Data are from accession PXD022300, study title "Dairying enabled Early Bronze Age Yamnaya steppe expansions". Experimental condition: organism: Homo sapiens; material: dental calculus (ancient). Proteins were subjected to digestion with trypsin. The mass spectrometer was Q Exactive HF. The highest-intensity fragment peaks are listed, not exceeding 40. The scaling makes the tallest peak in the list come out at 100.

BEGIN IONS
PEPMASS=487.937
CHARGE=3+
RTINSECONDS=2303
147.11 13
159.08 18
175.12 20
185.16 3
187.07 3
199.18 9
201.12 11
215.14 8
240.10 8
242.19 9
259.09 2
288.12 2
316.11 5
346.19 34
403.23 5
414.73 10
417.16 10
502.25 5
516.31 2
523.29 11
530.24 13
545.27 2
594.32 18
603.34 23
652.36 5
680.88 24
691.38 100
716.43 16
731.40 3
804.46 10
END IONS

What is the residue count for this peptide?
The peptide is 14 residues long.

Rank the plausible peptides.
TGEEIKIPAGYGVK
Certainty: 0.99

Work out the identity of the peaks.
147.11 -> y_1, 159.08 -> b_2, 187.07 -> internal GE, 242.19 -> internal IK, 259.09 -> internal EE, 288.12 -> b_3, 316.11 -> internal GEE, 346.19 -> y_7++, 417.16 -> b_4, 502.25 -> a_5, 523.29 -> y_5, 530.24 -> b_5, 545.27 -> internal PAGYGV, 594.32 -> y_6, 652.36 -> y_12++, 680.88 -> y_13++, 691.38 -> y_7, 731.40 -> prec++, 804.46 -> y_8

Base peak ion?
m/z 691.38 is due to y_7, that is, the last 7 residues (PAGYGVK), charge 1+.

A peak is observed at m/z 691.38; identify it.
The peak at m/z 691.38 is the ion y_7, which here means the last 7 residues (PAGYGVK), charge 1+.

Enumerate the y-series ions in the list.
y1, y5, y6, y7, y8, y12 and y13.